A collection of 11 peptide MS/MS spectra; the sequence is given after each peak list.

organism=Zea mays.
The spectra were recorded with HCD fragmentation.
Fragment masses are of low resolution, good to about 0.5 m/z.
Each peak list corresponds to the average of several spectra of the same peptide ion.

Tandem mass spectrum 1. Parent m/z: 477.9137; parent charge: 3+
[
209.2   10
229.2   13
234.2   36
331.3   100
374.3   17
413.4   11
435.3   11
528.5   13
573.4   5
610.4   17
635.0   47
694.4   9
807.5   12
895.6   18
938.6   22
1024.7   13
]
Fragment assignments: 234.2: y2 +SK, 331.3: y3 +P, 895.6: y8, 1024.7: y9 +E, 635.0: y11++ +PF
Top candidate: YPFEHVSQLPSK
Est. probability: 90%
Bonds covered: 5 of 11
Order not shown by the fragments: P2-F3, H5-L9, S11-K12

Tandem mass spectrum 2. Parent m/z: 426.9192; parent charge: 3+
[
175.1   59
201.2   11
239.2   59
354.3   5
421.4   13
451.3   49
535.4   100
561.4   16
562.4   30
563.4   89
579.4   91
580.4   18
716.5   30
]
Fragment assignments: 175.1: y1 +R, 451.3: y3 +YI, 579.4: y4 +Q, 716.5: y5 +H, 563.4: b5, 561.4: y4-H2O, 562.4: y4-NH3, 239.2: b2-NH3, 421.4: parent-H2O+++, 580.4: y4 isotope
Top candidate: VRPPLHQYIR
Est. probability: 90%
Bonds covered: 4 of 9
Order not shown by the fragments: V1-L5, Y8-I9

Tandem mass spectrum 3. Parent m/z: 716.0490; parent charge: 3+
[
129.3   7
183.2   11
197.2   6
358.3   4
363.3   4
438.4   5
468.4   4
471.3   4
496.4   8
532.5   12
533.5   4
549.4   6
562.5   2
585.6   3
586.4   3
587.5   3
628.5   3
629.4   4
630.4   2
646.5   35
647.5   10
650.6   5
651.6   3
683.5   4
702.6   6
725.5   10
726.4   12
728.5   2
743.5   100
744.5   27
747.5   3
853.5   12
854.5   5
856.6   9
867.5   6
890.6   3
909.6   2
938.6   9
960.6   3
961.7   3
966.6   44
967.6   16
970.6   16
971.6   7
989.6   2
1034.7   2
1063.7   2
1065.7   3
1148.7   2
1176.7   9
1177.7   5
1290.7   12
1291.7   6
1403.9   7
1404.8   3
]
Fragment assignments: 549.4: y5, 646.5: y6 +P, 743.5: y7 +P, 856.6: y8 +L, 970.6: y9 +N, 496.4: b5, 853.5: b8 +PME, 966.6: b9 +L, 1063.7: b10 +P, 532.5: b10++, 1176.7: b11 +I, 1290.7: b12 +N, 1403.9: b13 +L, 702.6: b13++, 628.5: y6-H2O, 629.4: y6-NH3, 725.5: y7-H2O, 726.4: y7-NH3, 1065.7: y10-H2O, 183.2: b2-H2O, 890.6: b17-H2O++, 468.4: a5, 938.6: a9, 744.5: y7 isotope, 854.5: b8 isotope, 967.6: b9 isotope, 971.6: y9 isotope, 1177.7: b11 isotope, 1291.7: b12 isotope
Top candidate: VTTGHPMELPINLPPLSSSR
Est. probability: 90%
Bonds covered: 9 of 19
Order not shown by the fragments: V1-H5, P6-E8, L16-R20

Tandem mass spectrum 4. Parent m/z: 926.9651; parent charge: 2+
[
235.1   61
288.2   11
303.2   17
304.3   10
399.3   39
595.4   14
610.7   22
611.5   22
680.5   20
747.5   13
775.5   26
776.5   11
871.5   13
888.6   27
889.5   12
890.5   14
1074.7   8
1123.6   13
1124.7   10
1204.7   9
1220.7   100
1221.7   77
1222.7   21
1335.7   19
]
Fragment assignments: 680.5: y5, 1123.6: y10, 1220.7: y11 +P, 1335.7: y12 +D, 235.1: b2 +YA, 1124.7: y10 isotope, 1221.7: y11 isotope
Top candidate: YALGLDPGNSGQAYIWK
Est. probability: 90%
Bonds covered: 5 of 16
Order not shown by the fragments: Y1-A2, L3-L5, G8-Q12, A13-K17

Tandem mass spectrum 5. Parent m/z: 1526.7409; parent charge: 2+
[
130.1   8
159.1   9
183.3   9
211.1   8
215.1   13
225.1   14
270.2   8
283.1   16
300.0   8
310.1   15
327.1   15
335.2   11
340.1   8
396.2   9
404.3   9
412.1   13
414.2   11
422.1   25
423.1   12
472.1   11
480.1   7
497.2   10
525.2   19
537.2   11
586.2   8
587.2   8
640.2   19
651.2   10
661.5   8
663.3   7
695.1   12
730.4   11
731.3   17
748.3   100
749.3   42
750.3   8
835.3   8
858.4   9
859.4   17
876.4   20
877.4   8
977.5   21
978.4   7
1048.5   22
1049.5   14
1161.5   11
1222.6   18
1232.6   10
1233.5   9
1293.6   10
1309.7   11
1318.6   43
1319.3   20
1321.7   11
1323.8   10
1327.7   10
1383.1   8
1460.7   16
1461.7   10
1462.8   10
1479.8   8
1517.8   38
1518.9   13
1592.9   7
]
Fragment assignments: 335.2: y3 +TSK, 422.1: y4 +S, 537.2: y5 +D, 651.2: y6 +N, 748.3: y7 +P, 876.4: y8 +Q, 977.5: y9 +T, 1048.5: y10 +A, 1161.5: y11 +L, 1232.6: y12 +A, 1460.7: y14 +VE, 1318.6: y25++, 1383.1: y26++ +E, 1293.6: b11, 1479.8: b13 +SV, 1592.9: b14 +I, 130.1: y1-NH3, 730.4: y7-H2O, 731.3: y7-NH3, 858.4: y8-H2O, 859.4: y8-NH3, 270.2: b2-H2O, 497.2: b4-NH3, 1517.8: parent-H2O++, 749.3: y7 isotope, 877.4: y8 isotope, 978.4: y9 isotope, 1049.5: y10 isotope, 1233.5: y12 isotope
Top candidate: WTEPGQ[+0.9840]EIDVHSVIVEALATQPNDSTSK
Est. probability: 99%
Bonds covered: 15 of 27
Order not shown by the fragments: W1-T2, P4-H11, S12-V13, V15-E16, T26-K28

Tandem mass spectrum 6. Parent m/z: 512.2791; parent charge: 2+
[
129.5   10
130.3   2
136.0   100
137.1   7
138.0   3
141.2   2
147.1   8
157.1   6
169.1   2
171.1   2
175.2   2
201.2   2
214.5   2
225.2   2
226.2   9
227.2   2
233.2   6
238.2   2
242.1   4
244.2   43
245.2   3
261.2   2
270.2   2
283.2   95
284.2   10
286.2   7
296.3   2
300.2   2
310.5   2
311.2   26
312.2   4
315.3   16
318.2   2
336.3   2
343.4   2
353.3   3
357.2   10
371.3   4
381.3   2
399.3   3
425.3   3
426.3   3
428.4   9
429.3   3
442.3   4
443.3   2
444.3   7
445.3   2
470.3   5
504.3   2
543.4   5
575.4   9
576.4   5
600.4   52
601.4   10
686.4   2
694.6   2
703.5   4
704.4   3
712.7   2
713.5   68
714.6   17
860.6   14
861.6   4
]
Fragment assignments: 147.1: y1 +K, 244.2: y2 +P, 315.3: y3 +A, 444.3: y4 +E, 543.4: y5 +V, 600.4: y6 +G, 713.5: y7 +I, 357.2: y7++, 860.6: y8 +F, 311.2: b2 +YF, 226.2: y2-H2O, 426.3: y4-H2O, 283.2: a2, 445.3: y4 isotope, 601.4: y6 isotope, 714.6: y7 isotope, 861.6: y8 isotope
Top candidate: YFIGVEAPK
Est. probability: 99%
Bonds covered: 8 of 8
Order not shown by the fragments: none

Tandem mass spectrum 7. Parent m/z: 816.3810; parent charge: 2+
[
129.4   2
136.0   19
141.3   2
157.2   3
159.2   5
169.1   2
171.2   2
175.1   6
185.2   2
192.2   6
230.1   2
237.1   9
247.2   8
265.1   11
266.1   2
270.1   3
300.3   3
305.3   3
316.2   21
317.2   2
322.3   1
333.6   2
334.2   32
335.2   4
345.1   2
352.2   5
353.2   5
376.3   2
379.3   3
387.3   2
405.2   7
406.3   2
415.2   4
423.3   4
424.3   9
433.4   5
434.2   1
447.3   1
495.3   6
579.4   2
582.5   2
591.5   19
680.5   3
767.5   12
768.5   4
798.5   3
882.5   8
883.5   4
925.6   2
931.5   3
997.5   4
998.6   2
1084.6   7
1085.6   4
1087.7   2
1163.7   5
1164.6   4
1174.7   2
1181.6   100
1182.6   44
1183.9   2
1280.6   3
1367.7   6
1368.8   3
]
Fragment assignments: 175.1: y1 +R, 322.3: y2 +F, 379.3: y3 +G, 579.4: y5 +SL, 680.5: y6 +T, 767.5: y7 +S, 882.5: y8 +D, 997.5: y9 +D, 1084.6: y10 +S, 1181.6: y11 +P, 591.5: y11++, 1280.6: y12 +V, 1367.7: y13 +S, 265.1: b2 +YT, 352.2: b3 +S, 157.2: y1-H2O, 305.3: y2-NH3, 1163.7: y11-H2O, 247.2: b2-H2O, 334.2: b3-H2O, 433.4: b4-H2O, 237.1: a2, 423.3: a4, 434.2: b4-H2O isotope, 768.5: y7 isotope, 883.5: y8 isotope, 998.6: y9 isotope, 1085.6: y10 isotope, 1182.6: y11 isotope, 1368.8: y13 isotope
Top candidate: YTSVPSDDSTSLGFR
Est. probability: 99%
Bonds covered: 12 of 14
Order not shown by the fragments: Y1-T2, S11-L12

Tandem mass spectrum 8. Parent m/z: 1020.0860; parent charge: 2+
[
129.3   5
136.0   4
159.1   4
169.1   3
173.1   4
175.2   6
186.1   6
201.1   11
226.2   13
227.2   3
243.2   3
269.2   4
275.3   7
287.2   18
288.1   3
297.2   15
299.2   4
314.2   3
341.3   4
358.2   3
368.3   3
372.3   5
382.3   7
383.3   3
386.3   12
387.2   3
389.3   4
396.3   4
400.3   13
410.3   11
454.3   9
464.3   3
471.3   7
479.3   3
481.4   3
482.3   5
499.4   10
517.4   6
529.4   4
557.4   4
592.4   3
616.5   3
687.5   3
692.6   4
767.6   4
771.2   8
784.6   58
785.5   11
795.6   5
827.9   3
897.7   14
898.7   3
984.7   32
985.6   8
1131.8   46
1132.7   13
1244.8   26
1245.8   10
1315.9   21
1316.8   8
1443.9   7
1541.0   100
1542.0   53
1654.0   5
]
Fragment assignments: 175.2: y1 +R, 389.3: y3 +TL, 517.4: y4 +Q, 616.5: y5 +V, 687.5: y6 +A, 784.6: y7 +P, 897.7: y8 +L, 984.7: y9 +S, 1131.8: y10 +F, 1244.8: y11 +L, 1315.9: y12 +A, 1443.9: y13 +Q, 1541.0: y14 +P, 771.2: y14++, 1654.0: y15 +L, 201.1: b2 +VT, 386.3: b4 +GQ, 499.4: b5 +L, 795.6: b8 +PQA, 372.3: y3-NH3, 557.4: y10-H2O++, 368.3: b4-H2O, 481.4: b5-H2O, 482.3: b5-NH3, 173.1: a2, 358.2: a4, 471.3: a5, 387.2: b4 isotope, 785.5: y7 isotope, 898.7: y8 isotope, 985.6: y9 isotope, 1132.7: y10 isotope, 1245.8: y11 isotope, 1316.8: y12 isotope, 1542.0: y14 isotope
Top candidate: VTGQLPQALFSLPAVQTLR
Est. probability: 99%
Bonds covered: 15 of 18
Order not shown by the fragments: V1-T2, G3-Q4, T17-L18

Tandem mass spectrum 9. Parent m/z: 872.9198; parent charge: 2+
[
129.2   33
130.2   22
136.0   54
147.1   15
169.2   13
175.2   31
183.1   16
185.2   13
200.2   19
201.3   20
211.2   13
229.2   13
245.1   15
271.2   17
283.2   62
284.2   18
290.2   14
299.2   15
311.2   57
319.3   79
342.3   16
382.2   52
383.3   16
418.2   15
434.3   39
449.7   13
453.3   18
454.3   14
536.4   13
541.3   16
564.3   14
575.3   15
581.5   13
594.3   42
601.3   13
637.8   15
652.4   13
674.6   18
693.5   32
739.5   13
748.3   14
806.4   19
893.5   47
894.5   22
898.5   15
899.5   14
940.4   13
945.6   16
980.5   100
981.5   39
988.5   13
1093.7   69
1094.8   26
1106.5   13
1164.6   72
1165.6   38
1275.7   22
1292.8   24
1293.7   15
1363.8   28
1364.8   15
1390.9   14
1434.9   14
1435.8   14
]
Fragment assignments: 175.2: y1 +R, 319.3: y3 +GS, 434.3: y4 +N[+0.9840], 594.3: y5 +C[+57.0215], 693.5: y6 +V, 806.4: y7 +L, 893.5: y8 +S, 980.5: y9 +S, 1093.7: y10 +L, 1164.6: y11 +A, 1292.8: y12 +Q, 1363.8: y13 +A, 1434.9: y14 +A, 311.2: b2 +YF, 382.2: b3 +A, 453.3: b4 +A, 652.4: b6 +QA, 245.1: y2-NH3, 1275.7: y12-NH3, 564.3: b5-NH3, 748.3: b7-NH3, 283.2: a2, 383.3: b3 isotope, 894.5: y8 isotope, 981.5: y9 isotope, 1094.8: y10 isotope, 1165.6: y11 isotope, 1364.8: y13 isotope, 1435.8: y14 isotope
Top candidate: YFAAQALSSLVC[+57.0215]N[+0.9840]GSR
Est. probability: 99%
Bonds covered: 13 of 15
Order not shown by the fragments: Y1-F2, G14-S15

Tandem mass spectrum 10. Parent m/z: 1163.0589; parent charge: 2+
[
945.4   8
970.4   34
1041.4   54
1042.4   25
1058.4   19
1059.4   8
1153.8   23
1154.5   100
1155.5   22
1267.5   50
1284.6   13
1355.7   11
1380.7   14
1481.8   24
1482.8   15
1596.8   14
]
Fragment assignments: 970.4: y10, 1041.4: y11 +A, 1154.5: y12 +L, 1267.5: y13 +I, 1380.7: y14 +I, 1481.8: y15 +T, 1596.8: y16 +D, 945.4: b8, 1058.4: b9 +I, 1284.6: b11 +IL, 1355.7: b12 +A, 1153.8: parent-H2O++, 1042.4: y11 isotope, 1059.4: b9 isotope, 1155.5: y12 isotope, 1482.8: y15 isotope
Top candidate: YKNEGHDTIILAGAEYGSGSSR
Est. probability: 90%
Bonds covered: 7 of 21
Order not shown by the fragments: Y1-H6, G13-R22

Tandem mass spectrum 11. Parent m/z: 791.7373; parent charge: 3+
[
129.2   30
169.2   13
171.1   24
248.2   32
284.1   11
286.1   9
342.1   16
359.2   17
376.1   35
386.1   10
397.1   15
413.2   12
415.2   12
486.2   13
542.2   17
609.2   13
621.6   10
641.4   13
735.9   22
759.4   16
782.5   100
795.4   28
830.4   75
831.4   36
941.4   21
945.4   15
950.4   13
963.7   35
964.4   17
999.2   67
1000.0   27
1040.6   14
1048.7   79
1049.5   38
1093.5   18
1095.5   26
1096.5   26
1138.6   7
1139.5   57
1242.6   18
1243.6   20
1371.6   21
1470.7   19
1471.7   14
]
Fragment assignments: 248.2: y2 +TK, 830.4: y7, 1095.5: y9 +HQ, 1242.6: y10 +F, 621.6: y10++, 415.2: y10+++, 1371.6: y11 +E, 1470.7: y12 +V, 735.9: y12++, 963.7: y16++, 1048.7: y18++ +VA, 376.1: b3 +YLV, 999.2: b17++, 129.2: y1-H2O, 359.2: y3-H2O, 941.4: y8-NH3, 831.4: y7 isotope, 1471.7: y12 isotope
Top candidate: YLVAN[+0.9840]DLLVEFHQPVQEETK
Est. probability: 98%
Bonds covered: 10 of 19
Order not shown by the fragments: Y1-L2, N5-L8, H12-Q13, P14-E17, T19-K20